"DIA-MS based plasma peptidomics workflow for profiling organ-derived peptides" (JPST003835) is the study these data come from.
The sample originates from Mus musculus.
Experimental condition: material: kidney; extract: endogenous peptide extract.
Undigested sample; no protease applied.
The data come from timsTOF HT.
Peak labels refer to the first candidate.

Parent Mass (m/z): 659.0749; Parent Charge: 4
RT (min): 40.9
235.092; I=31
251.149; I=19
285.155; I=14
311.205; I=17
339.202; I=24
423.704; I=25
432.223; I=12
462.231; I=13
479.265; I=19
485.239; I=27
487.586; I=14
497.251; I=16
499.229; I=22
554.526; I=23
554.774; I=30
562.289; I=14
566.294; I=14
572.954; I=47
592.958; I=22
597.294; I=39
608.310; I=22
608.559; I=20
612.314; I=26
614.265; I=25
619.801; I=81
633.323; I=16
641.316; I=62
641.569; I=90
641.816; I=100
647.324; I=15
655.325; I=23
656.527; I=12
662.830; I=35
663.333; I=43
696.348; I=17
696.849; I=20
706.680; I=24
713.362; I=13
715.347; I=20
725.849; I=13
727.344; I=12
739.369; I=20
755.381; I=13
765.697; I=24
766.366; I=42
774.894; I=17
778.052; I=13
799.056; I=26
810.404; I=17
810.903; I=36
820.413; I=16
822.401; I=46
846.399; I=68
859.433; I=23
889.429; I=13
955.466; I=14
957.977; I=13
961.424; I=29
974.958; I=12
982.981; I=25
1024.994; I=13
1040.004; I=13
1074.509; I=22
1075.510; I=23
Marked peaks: y22 4+ M+2 641.816, y22 4+ M+1 641.569, y7 846.399, y22 4+ 641.316, y21 3+ 822.401, y11 2+ M+1 663.333, y11 2+ 662.830, y2 235.092, y8 961.424, y4 485.239, internal-PTYHI 612.314, y7 2+ 423.704, b4 339.202, y19 3+ 765.697, b12 2+ 655.325, y9 M+1 1075.510, y15 3+ 592.958, y9 1074.509, internal-PTYH 499.229, internal-DLHL 479.265, a4 311.205, internal-VGQ 285.155, internal-PTYHIT 713.362, internal-VGQF 432.223
Hits:
1. APAVGQFWHVTDLHLDPTYHITD	90%
Molecular formula: C122H173N31O35
Explained intensity: 49%
Bonds covered: 10 of 22
Source protein: Cyclic GMP-AMP phosphodiesterase SMPDL3A (Smpdl3a, P70158)
Species: Mus musculus
Neutral mass: 2632.270 Da
Order not shown by the fragments: A3-V4, G5-W8, H9-D12, L13-H14, P17-Y19, H20-I21, T22-D23